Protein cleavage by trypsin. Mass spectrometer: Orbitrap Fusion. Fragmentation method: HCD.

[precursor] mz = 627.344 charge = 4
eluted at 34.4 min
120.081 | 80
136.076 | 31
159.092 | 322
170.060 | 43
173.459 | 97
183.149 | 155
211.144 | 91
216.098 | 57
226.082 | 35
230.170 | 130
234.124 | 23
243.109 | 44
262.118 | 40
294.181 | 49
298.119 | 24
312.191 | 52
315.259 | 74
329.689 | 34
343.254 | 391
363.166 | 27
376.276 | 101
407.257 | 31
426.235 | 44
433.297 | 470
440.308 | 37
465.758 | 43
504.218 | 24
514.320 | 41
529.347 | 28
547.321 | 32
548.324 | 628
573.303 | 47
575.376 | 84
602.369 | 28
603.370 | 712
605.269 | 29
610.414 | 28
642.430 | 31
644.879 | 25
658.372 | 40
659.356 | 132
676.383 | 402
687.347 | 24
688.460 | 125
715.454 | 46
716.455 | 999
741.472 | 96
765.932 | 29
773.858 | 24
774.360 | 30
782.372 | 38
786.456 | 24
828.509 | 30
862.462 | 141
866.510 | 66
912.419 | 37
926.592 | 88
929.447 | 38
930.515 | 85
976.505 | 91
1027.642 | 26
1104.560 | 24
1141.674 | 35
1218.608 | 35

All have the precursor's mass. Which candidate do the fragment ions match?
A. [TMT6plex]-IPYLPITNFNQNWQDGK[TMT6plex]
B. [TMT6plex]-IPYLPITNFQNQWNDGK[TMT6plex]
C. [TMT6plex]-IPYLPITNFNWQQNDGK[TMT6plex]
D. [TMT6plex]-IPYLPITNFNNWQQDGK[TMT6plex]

Option A. The number of matched b and y ions is 15 for A, 12 for B, 12 for C and 13 for D.

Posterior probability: 0.99
Fragment matches: imm(F) 120.081, imm(Y) 136.076, imm(W) 159.092, LP-28 internal 183.149, LP internal 211.144, TN internal 216.098, intact tag 230.170, NF-28 internal 234.124, NQ internal 243.109, NF internal 262.118, PIT-18 internal 294.181, PIT internal 312.191, a1 315.259, y4-18^2 329.689, b1 343.254, TNF internal 363.166, y1 376.276, PITN internal 426.235, y2 433.297, b2 440.308, NFNQ internal 504.218, y3 548.324, PITNF internal 573.303, a3 575.376, b3 603.370, y4-18 658.372, y4-17 659.356, y4 676.383, PITNFN internal 687.347, a4 688.460, b4 716.455, y11-17^2 782.372, y5 862.462, b6 926.592, y6 976.505, b7 1027.642, y7 1104.560, b8 1141.674, y8 1218.608